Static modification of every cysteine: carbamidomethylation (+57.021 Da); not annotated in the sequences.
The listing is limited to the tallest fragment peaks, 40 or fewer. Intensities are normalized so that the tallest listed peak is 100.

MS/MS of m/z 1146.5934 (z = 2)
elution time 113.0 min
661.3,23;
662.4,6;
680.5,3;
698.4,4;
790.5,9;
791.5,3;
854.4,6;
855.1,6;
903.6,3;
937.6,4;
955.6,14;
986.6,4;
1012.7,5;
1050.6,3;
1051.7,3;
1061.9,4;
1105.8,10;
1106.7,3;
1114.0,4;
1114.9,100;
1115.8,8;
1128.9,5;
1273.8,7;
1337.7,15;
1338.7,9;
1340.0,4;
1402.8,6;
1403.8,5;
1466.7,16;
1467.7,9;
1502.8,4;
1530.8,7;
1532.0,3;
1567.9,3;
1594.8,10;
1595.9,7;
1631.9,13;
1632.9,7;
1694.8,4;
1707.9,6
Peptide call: GLLVSDIKEGTEM[Oxidation]IEPFIER
Confidence: firm
Lower-ranked matches: none in contention
Mods: oxidation on M13
Molecular formula: C101H166N24O34S
Calculated monoisotopic mass: 2291.1719 Da
Cleavages seen: 9 of 19
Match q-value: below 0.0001
Neutral mass: 2291.172 Da
Order not shown by the fragments: G1-D6, T11-E12, P16-R20
Interpreted peaks:
661.3  y5
790.5  y6
903.6  y7
1050.6  y8
1337.7  y11
1466.7  y12
1594.8  y13
1707.9  y14
854.4  y14^2+
698.4  b7
1012.7  b10
1502.8  b14
1631.9  b15
680.5  b7-H2O
937.6  b9-H2O
955.6  b9 or y16^2+
662.4  y5 isotope
791.5  y6 isotope
1338.7  y11 isotope
1467.7  y12 isotope
1595.9  y13 isotope
1632.9  b15 isotope

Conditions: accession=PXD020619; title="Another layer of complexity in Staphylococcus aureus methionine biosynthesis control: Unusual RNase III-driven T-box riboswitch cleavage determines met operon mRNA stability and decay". The biological material was derived from Staphylococcus aureus subsp. aureus str. Newman. The study examines how a T-box riboswitch and RNase III/RNase J-mediated RNA decay control the methionine biosynthesis operon metICFE-mdh in Staphylococcus aureus. For proteomics, bacteria grown in chemically defined medium without methionine were given methionine and sampled over time, both for label-free protein quantification and for protein half-life determination by a SILAC-style heavy/light arginine and lysine medium switch. Experimental condition: strain: Newman; material: cells; medium: chemically defined medium without methionine; treatment: methionine addition after methionine deprivation; dose: 10 mM methionine; time: 60 min after methionine addition; method: Orbitrap Elite, label-free. Proteolytic enzyme: trypsin. Fragmentation by CID. Low-resolution MS/MS; allow 0.5 m/z on fragment masses.